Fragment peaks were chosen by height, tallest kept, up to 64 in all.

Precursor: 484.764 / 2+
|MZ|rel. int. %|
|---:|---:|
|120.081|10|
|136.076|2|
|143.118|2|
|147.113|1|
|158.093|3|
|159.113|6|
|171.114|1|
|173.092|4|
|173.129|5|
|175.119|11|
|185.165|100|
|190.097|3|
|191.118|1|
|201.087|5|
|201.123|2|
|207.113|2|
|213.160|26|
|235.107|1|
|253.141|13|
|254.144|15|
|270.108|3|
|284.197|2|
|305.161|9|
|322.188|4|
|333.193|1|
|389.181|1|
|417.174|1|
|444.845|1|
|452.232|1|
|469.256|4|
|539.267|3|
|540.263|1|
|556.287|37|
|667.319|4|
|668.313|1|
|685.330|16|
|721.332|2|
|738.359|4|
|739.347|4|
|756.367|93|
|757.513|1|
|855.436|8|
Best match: LVAESFFR
Estimated confidence: 99%
Close rivals: n/a
Modifications: none
Calculated mass: 967.5127 Da
Matched intensity: 85%
Backbone bonds with an ion: 7 of 7
Taxon: Homo sapiens
Order taken from the database: none
Fragment matches: y1+ at 175.119, y2+ at 322.188, y3+ at 469.256, y4+ at 556.287, y5+ at 685.330, y6+ at 756.367, y7+ at 855.436, b2+ at 213.160, b3+ at 284.197, y1-NH3+ at 158.093, y2-NH3+ at 305.161, y3-NH3+ at 452.232, y4-NH3+ at 539.267, y5-H2O+ at 667.319, y6-H2O+ at 738.359, y6-NH3+ at 739.347, a2+ at 185.165, VA-CO internal at 143.118, VA internal at 171.114, AE-CO internal at 173.092, AE internal at 201.087, SF-CO internal at 207.113, SF internal at 235.107, immonium F at 120.081

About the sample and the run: Organism: Homo sapiens. The method of fragmentation was HCD.